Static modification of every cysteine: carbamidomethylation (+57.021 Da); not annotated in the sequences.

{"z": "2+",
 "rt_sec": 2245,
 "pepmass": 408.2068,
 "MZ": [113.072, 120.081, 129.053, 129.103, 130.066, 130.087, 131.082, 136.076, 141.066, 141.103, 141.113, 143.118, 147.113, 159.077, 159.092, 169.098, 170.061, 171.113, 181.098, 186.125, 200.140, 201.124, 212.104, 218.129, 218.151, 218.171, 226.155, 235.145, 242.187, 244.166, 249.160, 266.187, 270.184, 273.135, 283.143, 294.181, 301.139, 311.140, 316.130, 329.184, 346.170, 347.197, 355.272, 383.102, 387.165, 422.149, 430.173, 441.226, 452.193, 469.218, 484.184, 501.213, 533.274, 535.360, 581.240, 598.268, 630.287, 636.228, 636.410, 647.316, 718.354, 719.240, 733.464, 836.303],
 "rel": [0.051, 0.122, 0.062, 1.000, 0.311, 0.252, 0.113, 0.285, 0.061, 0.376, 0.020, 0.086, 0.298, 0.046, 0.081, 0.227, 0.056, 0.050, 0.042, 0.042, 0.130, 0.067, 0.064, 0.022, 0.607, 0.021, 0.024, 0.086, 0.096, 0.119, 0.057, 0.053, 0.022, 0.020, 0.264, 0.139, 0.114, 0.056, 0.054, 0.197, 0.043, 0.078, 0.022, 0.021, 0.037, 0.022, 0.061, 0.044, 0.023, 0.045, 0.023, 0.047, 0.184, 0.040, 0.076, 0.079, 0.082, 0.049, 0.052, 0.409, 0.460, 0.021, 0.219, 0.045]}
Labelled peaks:
y1	147.113
y2	218.151
y3	347.197
y4	533.274
y5	647.316
y6	718.354
b2	169.098
b3	283.143
b4	469.218
b5	598.268
y1-H2O	129.103
y1-NH3	130.087
y2-H2O	200.140
y2-NH3	201.124
y3-H2O	329.184
y5-NH3	630.287
b4-NH3	452.193
b5-NH3	581.240
a2	141.103
a4	441.226
int(WE)	316.130
int(WEA)	387.165
int(NWE)	430.173
int(ANWE)	501.213
immonium W	159.092
Best match: PANWEAK
Confidence: 99%
Mods: none | Calculated monoisotopic mass: 814.3974 Da | Mass error: +2.1 ppm | Intensity explained: 65% | Species: Homo sapiens | Neutral mass: 814.399 Da

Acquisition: Source organism: Homo sapiens. Fragment ions were generated by HCD.